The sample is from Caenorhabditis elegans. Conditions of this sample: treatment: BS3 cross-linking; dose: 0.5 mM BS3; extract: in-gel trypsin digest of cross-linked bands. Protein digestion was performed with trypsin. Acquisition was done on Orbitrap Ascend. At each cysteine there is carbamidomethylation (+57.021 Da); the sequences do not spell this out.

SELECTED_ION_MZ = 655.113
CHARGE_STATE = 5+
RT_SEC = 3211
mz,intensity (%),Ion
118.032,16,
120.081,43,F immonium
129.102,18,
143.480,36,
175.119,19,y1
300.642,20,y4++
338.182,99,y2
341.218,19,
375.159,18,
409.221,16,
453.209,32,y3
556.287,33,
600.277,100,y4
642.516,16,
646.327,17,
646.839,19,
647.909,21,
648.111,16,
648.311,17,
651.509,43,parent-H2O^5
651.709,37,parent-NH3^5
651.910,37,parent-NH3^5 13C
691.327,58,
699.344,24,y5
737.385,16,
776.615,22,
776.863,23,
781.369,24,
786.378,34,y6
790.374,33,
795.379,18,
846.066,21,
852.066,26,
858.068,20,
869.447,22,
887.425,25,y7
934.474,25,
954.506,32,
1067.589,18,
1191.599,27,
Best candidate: (+43.01)-AADDRNETGRPATPTMEADKTLTSVFDYR
Probability: 30%
Other possibilities: AADDRNETGRPATPTMEADK(+43.01)TLTSVFDYR, probability 5%
Precursor neutral mass: 3270.529 Da